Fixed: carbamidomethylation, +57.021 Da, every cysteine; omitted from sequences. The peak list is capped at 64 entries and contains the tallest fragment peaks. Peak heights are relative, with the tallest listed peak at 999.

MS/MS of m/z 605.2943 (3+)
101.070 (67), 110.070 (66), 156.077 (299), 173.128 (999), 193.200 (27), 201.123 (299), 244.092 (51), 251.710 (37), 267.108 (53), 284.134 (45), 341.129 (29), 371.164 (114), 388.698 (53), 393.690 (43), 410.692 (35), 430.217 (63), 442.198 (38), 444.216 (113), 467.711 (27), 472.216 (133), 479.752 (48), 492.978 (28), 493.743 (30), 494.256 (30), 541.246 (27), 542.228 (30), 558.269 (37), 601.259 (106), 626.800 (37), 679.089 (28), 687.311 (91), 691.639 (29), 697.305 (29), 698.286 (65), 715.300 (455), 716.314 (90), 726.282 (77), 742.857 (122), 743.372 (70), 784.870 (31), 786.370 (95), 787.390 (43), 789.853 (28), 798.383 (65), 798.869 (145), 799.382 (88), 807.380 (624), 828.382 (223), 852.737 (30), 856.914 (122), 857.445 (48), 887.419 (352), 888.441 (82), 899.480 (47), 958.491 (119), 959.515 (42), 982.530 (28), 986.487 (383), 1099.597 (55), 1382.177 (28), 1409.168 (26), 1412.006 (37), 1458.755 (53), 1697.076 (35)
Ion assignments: 173.128 a2 | 807.380 y14^2 | 715.300 y6 | 986.487 b9 | 887.419 b8 | 156.077 y1 | 201.123 b2 | 828.382 y7 | 798.869 y14-NH3^2 | 472.216 y4 | 742.857 y13^2 | 856.914 y15^2 | 958.491 a9 | 371.164 y3 | 444.216 b8^2 | 601.259 y5 | 101.070 Q immonium | 110.070 H immonium | 798.383 y14-H2O^2 | 267.108 y2-NH3 | 244.092 internal NE | 284.134 y2 | 493.743 b9^2
Leading candidate: TVETRDGQVINETSQH
Confidence in the match: 99%
Not ruled out: nothing close
Mods: none
Molecular formula: C73H120N24O30
Calculated monoisotopic mass: 1812.8602 Da
Protein: Vimentin (VIM, P08670)
Species: Homo sapiens
Neutral mass: 1812.861 Da
Order not fixed by the main ion series: T4-Q8

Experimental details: Organism of origin: Homo sapiens. Spectra were acquired by HCD fragmentation.